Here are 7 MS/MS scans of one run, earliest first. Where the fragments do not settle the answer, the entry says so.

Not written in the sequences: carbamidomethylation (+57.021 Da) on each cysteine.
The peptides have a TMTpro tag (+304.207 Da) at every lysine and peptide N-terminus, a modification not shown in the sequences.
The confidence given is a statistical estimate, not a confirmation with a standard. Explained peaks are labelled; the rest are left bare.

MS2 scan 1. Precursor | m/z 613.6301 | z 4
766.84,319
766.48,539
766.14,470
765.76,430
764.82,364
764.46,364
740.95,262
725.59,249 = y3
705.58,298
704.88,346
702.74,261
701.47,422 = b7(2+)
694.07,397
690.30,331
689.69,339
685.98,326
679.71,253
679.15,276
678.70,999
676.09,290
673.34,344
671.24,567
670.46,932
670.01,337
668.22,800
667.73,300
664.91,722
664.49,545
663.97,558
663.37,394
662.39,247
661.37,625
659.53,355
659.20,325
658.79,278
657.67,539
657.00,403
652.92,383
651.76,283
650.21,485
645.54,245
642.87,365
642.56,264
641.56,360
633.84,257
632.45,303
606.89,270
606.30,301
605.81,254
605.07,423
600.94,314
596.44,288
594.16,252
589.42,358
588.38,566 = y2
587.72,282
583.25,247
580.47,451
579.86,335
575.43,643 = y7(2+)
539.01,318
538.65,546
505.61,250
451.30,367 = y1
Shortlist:
#1 SKGHFHVIVIHHK (good, 90%)
Chemical formula: C96[13C]21H186N26[15N]6O24
Theoretical neutral mass: 2450.4844 Da
Precursor mass error: +2.8 ppm
Share of listed intensity explained: 9%
Residues whose order the peaks leave open: S1-H6, I8-I10

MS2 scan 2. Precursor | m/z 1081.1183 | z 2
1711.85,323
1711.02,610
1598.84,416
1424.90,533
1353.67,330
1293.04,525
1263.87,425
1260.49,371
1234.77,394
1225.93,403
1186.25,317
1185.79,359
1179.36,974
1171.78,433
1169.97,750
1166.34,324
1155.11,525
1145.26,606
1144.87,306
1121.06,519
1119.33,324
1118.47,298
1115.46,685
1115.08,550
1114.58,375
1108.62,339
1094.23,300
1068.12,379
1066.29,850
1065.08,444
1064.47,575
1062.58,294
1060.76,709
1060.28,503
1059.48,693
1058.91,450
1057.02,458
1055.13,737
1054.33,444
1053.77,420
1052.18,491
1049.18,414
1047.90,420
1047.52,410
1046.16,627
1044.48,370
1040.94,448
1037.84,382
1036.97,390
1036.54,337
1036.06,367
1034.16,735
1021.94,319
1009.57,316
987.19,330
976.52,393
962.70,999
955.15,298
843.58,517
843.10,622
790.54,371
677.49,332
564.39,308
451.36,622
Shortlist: not identified

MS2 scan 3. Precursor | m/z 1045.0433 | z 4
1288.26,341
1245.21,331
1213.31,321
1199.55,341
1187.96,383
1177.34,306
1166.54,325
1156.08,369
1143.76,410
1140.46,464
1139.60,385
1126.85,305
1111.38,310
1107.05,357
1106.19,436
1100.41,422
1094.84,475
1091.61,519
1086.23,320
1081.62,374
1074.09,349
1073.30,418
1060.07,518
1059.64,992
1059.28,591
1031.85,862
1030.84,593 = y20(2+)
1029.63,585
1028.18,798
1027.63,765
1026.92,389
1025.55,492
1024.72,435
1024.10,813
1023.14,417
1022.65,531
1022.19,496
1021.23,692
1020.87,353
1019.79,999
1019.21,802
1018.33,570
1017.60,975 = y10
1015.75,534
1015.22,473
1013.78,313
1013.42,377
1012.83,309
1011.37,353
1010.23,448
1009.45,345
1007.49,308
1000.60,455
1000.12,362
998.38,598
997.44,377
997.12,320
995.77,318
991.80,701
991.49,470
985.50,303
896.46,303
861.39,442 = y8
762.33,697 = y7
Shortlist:
#1 VNVTVRPGLTMALSGSTEPCAQLSVSSIGVVGTAEDNR (tentative, 60%)
#2 another sequence or form (tentative, 40%)

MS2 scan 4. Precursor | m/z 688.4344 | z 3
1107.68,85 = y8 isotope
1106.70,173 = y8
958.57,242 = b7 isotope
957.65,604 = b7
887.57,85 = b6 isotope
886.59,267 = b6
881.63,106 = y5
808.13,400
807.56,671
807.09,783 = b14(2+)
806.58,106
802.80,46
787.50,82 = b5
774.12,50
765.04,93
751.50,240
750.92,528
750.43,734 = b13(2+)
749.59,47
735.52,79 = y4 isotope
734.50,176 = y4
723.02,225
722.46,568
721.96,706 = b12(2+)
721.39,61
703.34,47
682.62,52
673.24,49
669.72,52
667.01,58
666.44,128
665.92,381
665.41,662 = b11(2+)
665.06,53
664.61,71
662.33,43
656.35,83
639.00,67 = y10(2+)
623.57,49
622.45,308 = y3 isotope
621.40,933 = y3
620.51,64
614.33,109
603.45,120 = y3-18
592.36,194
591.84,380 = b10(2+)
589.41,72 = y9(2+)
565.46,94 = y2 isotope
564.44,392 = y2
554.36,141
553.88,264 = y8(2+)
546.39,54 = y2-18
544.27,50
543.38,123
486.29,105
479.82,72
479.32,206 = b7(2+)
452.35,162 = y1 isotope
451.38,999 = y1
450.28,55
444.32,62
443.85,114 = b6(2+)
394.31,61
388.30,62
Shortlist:
#1 NLIAAVAPGAFLGLK (firm, 99%)
Chemical formula: C85[13C]14H165N19[15N]4O23
Theoretical neutral mass: 2062.2800 Da
Precursor mass error: +0.7 ppm
Share of listed intensity explained: 63%
Residues whose order the peaks leave open: N1-A5, P8-A10

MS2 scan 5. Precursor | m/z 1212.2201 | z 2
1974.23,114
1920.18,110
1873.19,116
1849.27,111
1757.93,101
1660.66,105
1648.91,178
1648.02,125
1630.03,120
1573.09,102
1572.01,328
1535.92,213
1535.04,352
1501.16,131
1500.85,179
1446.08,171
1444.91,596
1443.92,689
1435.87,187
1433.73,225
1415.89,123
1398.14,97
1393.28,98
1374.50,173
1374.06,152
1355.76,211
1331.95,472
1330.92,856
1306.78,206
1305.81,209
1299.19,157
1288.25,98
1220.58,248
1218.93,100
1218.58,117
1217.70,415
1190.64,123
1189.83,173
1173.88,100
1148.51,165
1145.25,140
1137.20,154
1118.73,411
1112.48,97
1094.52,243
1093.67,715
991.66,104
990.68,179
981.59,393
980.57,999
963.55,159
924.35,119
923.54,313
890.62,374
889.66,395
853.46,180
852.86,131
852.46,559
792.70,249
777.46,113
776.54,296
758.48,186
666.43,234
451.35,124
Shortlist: none found

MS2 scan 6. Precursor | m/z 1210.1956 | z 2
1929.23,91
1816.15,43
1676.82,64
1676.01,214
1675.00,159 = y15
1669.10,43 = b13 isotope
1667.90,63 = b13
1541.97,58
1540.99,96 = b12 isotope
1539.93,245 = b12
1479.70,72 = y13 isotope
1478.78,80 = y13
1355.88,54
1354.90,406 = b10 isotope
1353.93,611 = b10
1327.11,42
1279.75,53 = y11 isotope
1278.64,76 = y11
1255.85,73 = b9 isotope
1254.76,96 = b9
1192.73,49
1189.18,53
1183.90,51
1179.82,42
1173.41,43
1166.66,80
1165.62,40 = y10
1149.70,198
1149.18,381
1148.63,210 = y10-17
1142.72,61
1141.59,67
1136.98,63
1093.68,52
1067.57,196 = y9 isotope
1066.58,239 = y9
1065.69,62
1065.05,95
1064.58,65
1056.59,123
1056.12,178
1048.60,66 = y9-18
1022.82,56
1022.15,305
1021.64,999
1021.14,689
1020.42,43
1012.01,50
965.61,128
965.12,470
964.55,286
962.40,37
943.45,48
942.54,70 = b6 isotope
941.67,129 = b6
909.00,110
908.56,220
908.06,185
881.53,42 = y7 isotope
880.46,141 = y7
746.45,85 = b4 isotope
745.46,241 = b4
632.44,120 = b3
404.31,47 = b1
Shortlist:
#1 VLDIPVSLLVGEQFLISWS (firm, 99%)
Chemical formula: C109[13C]7H184N22[15N]2O31
Theoretical neutral mass: 2418.3735 Da
Precursor mass error: +1.3 ppm
Share of listed intensity explained: 39%
Protein: Lysosomal alpha-glucosidase (GAA, F7AD90)
Location: 934-952
Residues whose order the peaks leave open: L2-D3, P5-V6, S7-L8, G11-E12, F14-S19

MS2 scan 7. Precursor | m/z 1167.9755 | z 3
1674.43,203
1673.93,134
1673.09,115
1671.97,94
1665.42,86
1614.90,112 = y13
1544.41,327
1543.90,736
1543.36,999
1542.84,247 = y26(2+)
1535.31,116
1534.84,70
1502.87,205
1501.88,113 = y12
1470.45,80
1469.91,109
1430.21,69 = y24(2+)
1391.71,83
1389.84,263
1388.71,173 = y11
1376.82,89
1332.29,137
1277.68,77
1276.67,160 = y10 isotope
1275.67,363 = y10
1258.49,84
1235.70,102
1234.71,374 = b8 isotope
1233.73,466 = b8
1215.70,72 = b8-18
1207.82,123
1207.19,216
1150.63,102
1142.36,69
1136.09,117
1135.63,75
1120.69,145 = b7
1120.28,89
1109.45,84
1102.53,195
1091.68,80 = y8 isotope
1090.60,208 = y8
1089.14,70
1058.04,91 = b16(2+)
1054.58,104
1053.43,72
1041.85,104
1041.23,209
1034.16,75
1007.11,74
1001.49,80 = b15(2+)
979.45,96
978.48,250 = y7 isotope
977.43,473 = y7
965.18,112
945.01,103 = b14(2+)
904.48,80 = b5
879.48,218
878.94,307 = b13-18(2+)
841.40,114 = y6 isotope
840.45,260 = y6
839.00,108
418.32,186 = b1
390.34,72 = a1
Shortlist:
#1 IPEFLSELPEDTVLLLLNAIHFQGFWR (good, 90%)
Chemical formula: C161[13C]7H254N36[15N]2O43
Theoretical neutral mass: 3500.9033 Da
Precursor mass error: +0.4 ppm
Share of listed intensity explained: 42%
Residues whose order the peaks leave open: P2-E3, F4-L5, S6-E7, P9-L14, N18-A19, F22-R27

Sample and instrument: Sample origin: Macaca mulatta. Adult male rhesus macaques consumed daily THC edibles with stepwise dose increases, then stopped THC; each animal served as its own control. Seminal fluid was sampled before THC, at moderate and heavy THC doses, and after discontinuation, and compared by TMT quantitative proteomics. Digestion was done with trypsin. The instrument used was Orbitrap Fusion. The fragment scans are low resolution (about ±0.5 m/z).